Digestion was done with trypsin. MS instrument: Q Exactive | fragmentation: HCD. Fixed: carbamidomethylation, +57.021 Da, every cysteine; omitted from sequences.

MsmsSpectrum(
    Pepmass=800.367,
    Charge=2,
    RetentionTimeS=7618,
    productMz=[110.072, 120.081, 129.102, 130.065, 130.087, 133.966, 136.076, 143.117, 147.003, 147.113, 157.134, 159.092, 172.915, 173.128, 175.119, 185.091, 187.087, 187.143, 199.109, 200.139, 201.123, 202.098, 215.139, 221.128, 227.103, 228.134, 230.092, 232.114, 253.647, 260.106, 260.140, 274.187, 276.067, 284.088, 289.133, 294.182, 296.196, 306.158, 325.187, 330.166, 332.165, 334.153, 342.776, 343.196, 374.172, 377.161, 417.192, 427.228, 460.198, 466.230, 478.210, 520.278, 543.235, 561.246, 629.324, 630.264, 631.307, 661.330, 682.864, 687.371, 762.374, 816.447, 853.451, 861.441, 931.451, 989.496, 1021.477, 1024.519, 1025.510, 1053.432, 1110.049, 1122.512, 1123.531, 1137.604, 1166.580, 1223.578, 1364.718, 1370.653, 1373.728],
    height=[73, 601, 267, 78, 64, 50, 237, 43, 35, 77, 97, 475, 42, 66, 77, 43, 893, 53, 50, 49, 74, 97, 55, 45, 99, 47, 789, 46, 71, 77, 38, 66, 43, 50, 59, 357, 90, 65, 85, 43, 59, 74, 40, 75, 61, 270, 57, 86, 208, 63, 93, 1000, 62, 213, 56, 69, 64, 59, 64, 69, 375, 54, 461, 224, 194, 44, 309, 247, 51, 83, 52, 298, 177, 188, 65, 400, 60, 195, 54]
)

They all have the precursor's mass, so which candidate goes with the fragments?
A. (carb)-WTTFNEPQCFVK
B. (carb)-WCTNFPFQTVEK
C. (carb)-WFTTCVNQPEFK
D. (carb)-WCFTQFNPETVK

C, which is (carb)-WFTTCVNQPEFK.

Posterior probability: 0.90
Annotated peaks: 520.278 is y4, 230.092 is b1, 120.081 is F immonium, 159.092 is W immonium, 1223.578 is y10, 762.374 is y6, 294.182 is y2, 1021.477 is y8, 1122.512 is y9, 377.161 is b2, 129.102 is y1-H2O, 861.441 is y7, 561.246 is b4-H2O, 460.198 is b3-H2O, 1370.653 is y11, 227.103 is int PE, 202.098 is a1, 478.210 is b3, 260.106 is int CV, 147.113 is y1, 631.307 is y5-NH3, 130.087 is y1-NH3, 374.172 is int PEF, 199.109 is int PE-CO, 232.114 is int CV-CO